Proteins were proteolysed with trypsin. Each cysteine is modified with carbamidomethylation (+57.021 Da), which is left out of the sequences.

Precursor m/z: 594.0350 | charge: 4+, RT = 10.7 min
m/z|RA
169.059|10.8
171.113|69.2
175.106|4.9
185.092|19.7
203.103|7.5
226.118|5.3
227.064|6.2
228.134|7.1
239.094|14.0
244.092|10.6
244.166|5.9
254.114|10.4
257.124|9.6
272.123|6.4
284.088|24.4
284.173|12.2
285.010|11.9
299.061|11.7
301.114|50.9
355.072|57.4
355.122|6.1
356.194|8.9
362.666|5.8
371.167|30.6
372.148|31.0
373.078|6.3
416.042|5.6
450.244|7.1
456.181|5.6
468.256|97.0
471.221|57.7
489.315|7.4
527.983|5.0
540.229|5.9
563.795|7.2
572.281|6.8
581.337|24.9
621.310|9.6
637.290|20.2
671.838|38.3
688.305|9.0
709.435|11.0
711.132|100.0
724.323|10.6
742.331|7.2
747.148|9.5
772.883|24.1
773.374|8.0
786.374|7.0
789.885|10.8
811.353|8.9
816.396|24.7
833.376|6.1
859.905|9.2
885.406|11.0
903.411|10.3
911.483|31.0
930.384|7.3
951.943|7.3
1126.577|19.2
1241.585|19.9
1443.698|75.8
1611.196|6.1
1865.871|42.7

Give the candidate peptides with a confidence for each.
VAGQDPSSSTTTDSQSDKLPSHK
Match confidence: confident

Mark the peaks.
171.113: b2; 175.106: TT-CO internal; 185.092: PS internal; 203.103: TT internal; 226.118: y4-NH3++; 228.134: b3; 244.092: QD internal; 254.114: PSS-H2O internal; 257.124: AGQ internal; 272.123: PSS internal; 284.173: y2; 301.114: GQD internal; 356.194: b4; 450.244: y4-H2O; 468.256: y4; 471.221: b5; 563.795: y10++; 581.337: y5; 621.310: y11++; 637.290: b7-H2O; 671.838: y12++; 709.435: y6; 724.323: b8-H2O; 742.331: b8; 772.883: y14++; 811.353: b9-H2O; 816.396: y15++; 859.905: y16++; 911.483: y8; 951.943: y18++; 1126.577: y10; 1443.698: y13